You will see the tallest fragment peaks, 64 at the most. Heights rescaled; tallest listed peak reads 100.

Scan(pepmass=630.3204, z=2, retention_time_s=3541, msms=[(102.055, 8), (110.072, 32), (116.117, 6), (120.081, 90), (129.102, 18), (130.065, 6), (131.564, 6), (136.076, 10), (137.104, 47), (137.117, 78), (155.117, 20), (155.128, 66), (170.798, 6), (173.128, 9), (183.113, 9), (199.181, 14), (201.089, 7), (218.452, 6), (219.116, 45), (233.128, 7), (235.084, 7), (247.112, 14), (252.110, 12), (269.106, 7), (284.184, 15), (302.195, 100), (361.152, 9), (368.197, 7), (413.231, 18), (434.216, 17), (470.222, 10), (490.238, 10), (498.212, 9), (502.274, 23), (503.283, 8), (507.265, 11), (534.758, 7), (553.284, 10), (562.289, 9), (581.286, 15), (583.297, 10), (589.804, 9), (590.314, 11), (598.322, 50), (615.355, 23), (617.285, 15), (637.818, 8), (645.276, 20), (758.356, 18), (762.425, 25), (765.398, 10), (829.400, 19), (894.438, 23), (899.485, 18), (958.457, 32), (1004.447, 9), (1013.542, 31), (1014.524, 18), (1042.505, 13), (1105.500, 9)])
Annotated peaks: 155.13 -> y1 +K[Label:13C(6)15N(2)]; 302.20 -> y2 +F; 502.27 -> y4 +AE; 615.36 -> y5 +I; 762.43 -> y6 +F; 899.49 -> y7 +H; 1013.54 -> y8 +N; 507.27 -> y8++; 247.11 -> b2 +M[Oxidation]V; 361.15 -> b3 +N; 498.21 -> b4 +H; 645.28 -> b5 +F; 758.36 -> b6 +I; 829.40 -> b7 +A; 958.46 -> b8 +E; 1105.50 -> b9 +F; 137.12 -> y1-H2O; 284.18 -> y2-H2O; 413.23 -> y3-H2O; 598.32 -> y5-NH3; 183.11 -> b2-CH4SO; 434.22 -> b4-CH4SO; 765.40 -> b7-CH4SO; 219.12 -> a2; 617.29 -> a5; 201.09 -> internal AE; 252.11 -> internal NH; 102.06 -> E immonium; 110.07 -> H immonium; 120.08 -> F immonium
ID: M[Oxidation]VNHFIAEFK[Label:13C(6)15N(2)], probability 0.99
PTMs: oxidation on M1 and a heavy SILAC label on K10; Chemical formula: C52[13C]6H86N12[15N]2O15S; Monoisotopic mass: 1258.6260 Da; Explained intensity: 71%; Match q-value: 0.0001; From protein: Heat shock cognate 71 kDa protein (HSPA8, P11142); Protein positions: 237-246; Species: Homo sapiens; Measured neutral mass: 1258.626 Da; Order not shown by the fragments: M1-V2

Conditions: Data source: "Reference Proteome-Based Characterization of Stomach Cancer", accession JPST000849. The sample under study is from Homo sapiens. Experimental condition: strain: SNU-1; material: cells; health: stomach cancer; fraction: fraction 7. Protein cleavage by trypsin. Measured on Q Exactive (HCD).